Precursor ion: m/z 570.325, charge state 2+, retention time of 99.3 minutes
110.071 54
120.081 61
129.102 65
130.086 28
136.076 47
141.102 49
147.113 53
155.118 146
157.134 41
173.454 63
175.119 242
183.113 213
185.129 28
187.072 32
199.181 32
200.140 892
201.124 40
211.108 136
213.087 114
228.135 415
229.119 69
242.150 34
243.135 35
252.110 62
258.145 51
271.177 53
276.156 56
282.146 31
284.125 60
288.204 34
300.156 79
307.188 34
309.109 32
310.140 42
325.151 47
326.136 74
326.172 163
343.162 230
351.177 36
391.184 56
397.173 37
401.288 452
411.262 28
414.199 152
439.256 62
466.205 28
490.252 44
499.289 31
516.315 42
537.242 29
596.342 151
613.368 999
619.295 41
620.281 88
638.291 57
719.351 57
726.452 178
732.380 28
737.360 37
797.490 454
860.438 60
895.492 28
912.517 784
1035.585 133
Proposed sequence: NLDAIPDILR
Assignment confidence: 0.99
Mods: none
Calculated monoisotopic mass: 1138.6346 Da
Matched intensity: 76%
Bonds covered: 8 of 9
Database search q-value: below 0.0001
Source protein: Anaerobic ribonucleoside-triphosphate reductase (nrdD, D5RA83)
Organism: Fusobacterium nucleatum
Peaks accounted for: 157.134 (internal-AI-CO); 175.119 (y1); 185.129 (internal-AI); 187.072 (internal-DA); 200.140 (a2); 201.124 (internal-LD-CO); 211.108 (b2-NH3); 213.087 (internal-PD); 228.135 (b2); 229.119 (internal-LD); 271.177 (y2-NH3); 288.204 (y2); 300.156 (internal-LDA); 307.188 (y5(2+)); 325.151 (b3-H2O); 326.136 (b3-NH3); 326.172 (internal-IPD); 343.162 (b3); 397.173 (b4-NH3); 401.288 (y3); 414.199 (b4); 439.256 (internal-IPDI); 499.289 (y4-NH3); 516.315 (y4); 596.342 (y5-NH3); 613.368 (y5); 726.452 (y6); 797.490 (y7); 895.492 (y8-NH3); 912.517 (y8)
Probable second peptide in the scan: GGHVDATVLGALEVDEK (3+, m/z 570.63): 147.113 (y1); 252.110 (b3); 276.156 (y2); 351.177 (b4); 391.184 (y3); 466.205 (b5); 490.252 (y4); 537.242 (b6); 619.295 (y5); 638.291 (b7); 732.380 (y6); 737.360 (b8); 860.438 (y8)

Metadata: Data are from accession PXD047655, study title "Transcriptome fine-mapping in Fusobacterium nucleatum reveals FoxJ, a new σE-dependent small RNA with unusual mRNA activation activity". Sample source (organism): Fusobacterium nucleatum subsp. nucleatum ATCC 23726. Proteolysis: trypsin. Instrument = Orbitrap Fusion; fragmentation = HCD.